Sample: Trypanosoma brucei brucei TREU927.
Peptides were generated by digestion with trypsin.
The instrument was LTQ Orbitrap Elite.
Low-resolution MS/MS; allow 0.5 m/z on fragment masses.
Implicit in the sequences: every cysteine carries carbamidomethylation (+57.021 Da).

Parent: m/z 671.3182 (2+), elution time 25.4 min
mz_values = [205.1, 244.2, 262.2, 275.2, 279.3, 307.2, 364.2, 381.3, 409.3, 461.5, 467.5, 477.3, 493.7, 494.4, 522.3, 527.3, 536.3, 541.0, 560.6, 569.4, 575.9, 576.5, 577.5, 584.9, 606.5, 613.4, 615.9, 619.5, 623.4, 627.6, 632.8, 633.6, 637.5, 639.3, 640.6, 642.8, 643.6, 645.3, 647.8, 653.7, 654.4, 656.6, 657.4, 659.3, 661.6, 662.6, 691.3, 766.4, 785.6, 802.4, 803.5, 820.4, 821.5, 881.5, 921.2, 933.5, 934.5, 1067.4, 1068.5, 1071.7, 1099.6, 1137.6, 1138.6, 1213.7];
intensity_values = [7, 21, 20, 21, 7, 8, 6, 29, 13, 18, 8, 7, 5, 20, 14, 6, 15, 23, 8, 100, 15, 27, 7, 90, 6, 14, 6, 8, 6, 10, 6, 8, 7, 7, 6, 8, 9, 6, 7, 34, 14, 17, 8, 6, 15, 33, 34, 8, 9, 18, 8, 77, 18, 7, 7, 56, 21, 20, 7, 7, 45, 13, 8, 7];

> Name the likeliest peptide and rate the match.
{"GFGFIEDDADKK": "secure, 99%"}

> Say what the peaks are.
y2 275.2
y4 461.5
y5 576.5
y6 691.3
y7 820.4
y8 933.5
y8^2 467.5
y9^2 541.0
y10 1137.6
y10^2 569.4
y11^2 642.8
b2 205.1
b3 262.2
b4 409.3
b5 522.3
b7 766.4
b8 881.5
b10 1067.4
y7-H2O 802.4
b3-H2O 244.2
a4 381.3
a5 494.4
a6 623.4
p-H2O^2 662.6
y5 M+1 577.5
y7-H2O M+1 803.5
y7 M+1 821.5
y8 M+1 934.5
b10 M+1 1068.5
y10 M+1 1138.6

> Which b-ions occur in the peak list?
b2, b3, b4, b5, b7, b8 and b10.

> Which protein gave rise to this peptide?
Mitochondrial RNA binding protein (Tb11.02.5770, Q384M8), residues 30 to 41.

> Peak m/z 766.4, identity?
mz=766.4; ion=b7; description=the first 7 residues (GFGFIED), charge 1+

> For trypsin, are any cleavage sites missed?
The missed-cleavage count is 1, with no cut after K11.